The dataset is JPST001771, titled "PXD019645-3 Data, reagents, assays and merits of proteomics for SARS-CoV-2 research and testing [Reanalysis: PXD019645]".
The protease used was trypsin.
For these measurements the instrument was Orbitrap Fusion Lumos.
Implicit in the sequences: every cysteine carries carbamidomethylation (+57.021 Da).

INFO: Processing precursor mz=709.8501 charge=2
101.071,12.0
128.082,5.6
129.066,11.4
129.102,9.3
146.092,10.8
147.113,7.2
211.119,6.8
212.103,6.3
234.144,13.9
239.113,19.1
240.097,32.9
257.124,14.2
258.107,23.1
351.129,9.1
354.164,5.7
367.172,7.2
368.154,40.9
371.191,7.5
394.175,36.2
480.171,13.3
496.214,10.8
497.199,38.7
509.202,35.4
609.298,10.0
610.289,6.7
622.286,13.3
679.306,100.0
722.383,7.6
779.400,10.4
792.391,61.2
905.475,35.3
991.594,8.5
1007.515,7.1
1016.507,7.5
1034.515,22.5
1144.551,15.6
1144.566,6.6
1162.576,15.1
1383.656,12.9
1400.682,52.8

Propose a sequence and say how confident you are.
1. QQQELLGLDCSK (confident)

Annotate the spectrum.
a1+ at 101.07, y1-H2O+ at 129.10, y1+ at 147.11, y2+ at 234.14, b2-H2O+ at 239.11, b2-NH3+ at 240.10, b2+ at 257.12, int(QE) at 258.11, b3-H2O+ at 367.17, b3-NH3+ at 368.15, int(QEL) at 371.19, y3+ at 394.18, b4-H2O+ at 496.21, b4-NH3+ at 497.20, y4+ at 509.20, b5-H2O+ at 609.30, y5+ at 622.29, y6+ at 679.31, b6-H2O+ at 722.38, b7-H2O+ at 779.40, y7+ at 792.39, y8+ at 905.48, b9-H2O+ at 1007.52, y9-H2O+ at 1016.51, y9+ at 1034.52, y10-H2O+ at 1144.57, y10+ at 1162.58

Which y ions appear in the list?
y1, y2, y3, y4, y5, y6, y7, y8, y9 and y10.

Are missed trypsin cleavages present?
Missed cleavages: none.